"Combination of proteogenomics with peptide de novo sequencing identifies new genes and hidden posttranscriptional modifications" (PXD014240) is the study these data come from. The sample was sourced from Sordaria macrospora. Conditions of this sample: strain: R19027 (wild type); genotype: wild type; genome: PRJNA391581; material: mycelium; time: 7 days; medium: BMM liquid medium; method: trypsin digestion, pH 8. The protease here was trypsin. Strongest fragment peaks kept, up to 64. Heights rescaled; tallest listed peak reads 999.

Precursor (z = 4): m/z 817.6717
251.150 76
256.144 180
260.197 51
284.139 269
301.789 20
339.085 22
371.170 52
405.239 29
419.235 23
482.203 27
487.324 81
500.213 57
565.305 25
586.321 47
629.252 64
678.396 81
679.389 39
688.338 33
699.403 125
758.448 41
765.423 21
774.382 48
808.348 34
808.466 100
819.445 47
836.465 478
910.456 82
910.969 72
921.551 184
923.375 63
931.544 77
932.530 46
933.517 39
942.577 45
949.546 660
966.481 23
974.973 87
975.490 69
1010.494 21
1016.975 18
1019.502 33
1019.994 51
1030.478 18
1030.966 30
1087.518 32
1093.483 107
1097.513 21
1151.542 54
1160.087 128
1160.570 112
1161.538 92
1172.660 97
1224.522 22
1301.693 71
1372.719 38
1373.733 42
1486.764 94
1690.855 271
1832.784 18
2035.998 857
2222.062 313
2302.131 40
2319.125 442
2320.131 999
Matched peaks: 251.150 b2 | 256.144 int(PW-CO) | 260.197 y2 | 284.139 int(PW) | 371.170 int(PWS) | 419.235 b4-NH3 | 487.324 y4 | 500.213 int(PWSE) | 565.305 b5 | 629.252 int(PWSEE) | 678.396 b6 | 758.448 y6 | 765.423 b7 | 808.466 a8 | 819.445 b8-NH3 | 836.465 b8 | 910.456 y16^2+ | 921.551 a9 | 931.544 b9-H2O | 932.530 b9-NH3 | 942.577 y8 | 949.546 b9 | 966.481 y17-NH3^2+ | 974.973 y17^2+ | 975.490 b18-NH3^2+ | 1151.542 y20-NH3^2+ | 1160.087 y20^2+ | 1172.660 y10 | 1301.693 y11 | 1372.719 y12 | 1373.733 y12 iso1 | 1486.764 y13 | 1690.855 y15 | 2035.998 y18 | 2222.062 y19 | 2302.131 y20-NH3 | 2319.125 y20 | 2320.131 y20 iso1
Top candidate: HLKGELSAIPWSEEGFNAETEAIRDNLIK 99%
Modifications: none
Formula: C145H227N39O47
Error: +0.2 ppm
Bond coverage: 19 of 28
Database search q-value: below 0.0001